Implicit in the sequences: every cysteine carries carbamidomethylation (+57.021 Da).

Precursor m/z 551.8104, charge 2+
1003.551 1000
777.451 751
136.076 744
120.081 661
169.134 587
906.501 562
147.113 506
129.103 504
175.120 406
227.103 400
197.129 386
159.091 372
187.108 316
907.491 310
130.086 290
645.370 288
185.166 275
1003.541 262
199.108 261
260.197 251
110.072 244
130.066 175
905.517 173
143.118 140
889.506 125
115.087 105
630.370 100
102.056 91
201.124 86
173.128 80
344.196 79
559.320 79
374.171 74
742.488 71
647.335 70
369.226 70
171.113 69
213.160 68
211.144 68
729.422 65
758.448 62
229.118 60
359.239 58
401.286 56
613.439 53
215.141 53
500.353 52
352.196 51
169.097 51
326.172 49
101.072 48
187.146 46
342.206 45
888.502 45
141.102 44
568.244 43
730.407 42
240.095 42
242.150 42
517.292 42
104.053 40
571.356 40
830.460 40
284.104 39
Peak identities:
y1: 147.113
y2: 260.197
y4: 517.292
y6: 777.451
y7: 906.501
y8: 1003.541
b2: 197.129
b3: 326.172
y1-H2O: 129.103
y1-NH3: 130.086
a2: 169.134
internal PEF: 374.171
immonium Q: 101.072
immonium E: 102.056
immonium F: 120.081
Sequence: VPEFLQELK (firm)
Molecular formula: C52H83N11O15; Matched intensity: 41%; Backbone bonds with an ion: 6 of 8; From protein: DNA-directed RNA polymerase subunit beta (Tb11.03.0450, Q387I8); Location: 210-218; Precursor neutral mass: 1101.606 Da

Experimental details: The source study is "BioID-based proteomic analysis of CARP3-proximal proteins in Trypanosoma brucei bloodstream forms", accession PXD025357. Sample organism: Trypanosoma brucei. Experimental condition: material: cells; time: bloodstream form. The proteins underwent trypsin digestion. Spectra from Q Exactive. Fragments with a clear isotope pattern were recalculated as singly charged ions.